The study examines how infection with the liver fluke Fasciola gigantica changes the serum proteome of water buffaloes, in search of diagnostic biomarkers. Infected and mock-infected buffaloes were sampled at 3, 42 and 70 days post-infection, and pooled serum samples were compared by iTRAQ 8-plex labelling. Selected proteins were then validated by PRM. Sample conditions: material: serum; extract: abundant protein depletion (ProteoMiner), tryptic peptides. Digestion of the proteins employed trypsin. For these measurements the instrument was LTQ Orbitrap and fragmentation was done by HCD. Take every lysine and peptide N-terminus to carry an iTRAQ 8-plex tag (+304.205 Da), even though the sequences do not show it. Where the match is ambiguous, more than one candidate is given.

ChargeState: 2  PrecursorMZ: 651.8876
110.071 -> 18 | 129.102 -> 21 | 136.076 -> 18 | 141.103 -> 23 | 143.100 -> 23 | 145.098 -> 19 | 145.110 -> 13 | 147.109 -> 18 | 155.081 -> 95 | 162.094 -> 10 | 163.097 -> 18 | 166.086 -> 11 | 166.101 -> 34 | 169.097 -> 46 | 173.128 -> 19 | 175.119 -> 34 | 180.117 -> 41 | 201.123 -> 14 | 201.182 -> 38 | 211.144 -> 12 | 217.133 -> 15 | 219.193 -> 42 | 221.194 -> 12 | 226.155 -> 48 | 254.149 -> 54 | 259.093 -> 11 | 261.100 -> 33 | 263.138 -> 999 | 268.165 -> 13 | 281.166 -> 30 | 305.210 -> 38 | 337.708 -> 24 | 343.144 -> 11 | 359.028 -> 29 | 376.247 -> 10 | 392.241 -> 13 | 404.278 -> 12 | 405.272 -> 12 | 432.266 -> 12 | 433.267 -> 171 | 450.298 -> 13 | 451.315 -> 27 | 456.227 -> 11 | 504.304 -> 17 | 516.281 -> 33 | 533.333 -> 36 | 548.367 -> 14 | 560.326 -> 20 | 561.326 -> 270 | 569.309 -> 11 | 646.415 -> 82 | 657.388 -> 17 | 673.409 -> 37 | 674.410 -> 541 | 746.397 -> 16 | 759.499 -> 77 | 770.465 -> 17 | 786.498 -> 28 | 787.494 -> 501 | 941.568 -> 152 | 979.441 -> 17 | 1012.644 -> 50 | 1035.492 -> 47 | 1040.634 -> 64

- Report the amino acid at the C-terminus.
  Phenylalanine, i.e. F.

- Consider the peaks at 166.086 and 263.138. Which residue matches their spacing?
  Taking the difference yields 97.052, in agreement with proline (P), residue mass 97.053.

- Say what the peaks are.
  166.086	y1 +F
263.138	y2 +P
516.281	y5 +PGV
433.267	b1 +Q
561.326	b2 +Q
674.410	b3 +L
787.494	b4 +I
941.568	b6 +PG
1040.634	b7 +V
657.388	b3-NH3
770.465	b4-NH3
405.272	a1
533.333	a2
646.415	a3
759.499	a4
1012.644	a7
155.081	int(PG)
211.144	int(IP)
254.149	int(PGV)
268.165	int(IPG)
305.210	whole tag

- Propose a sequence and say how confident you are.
  #1 QQLIPGVPF, probability 99%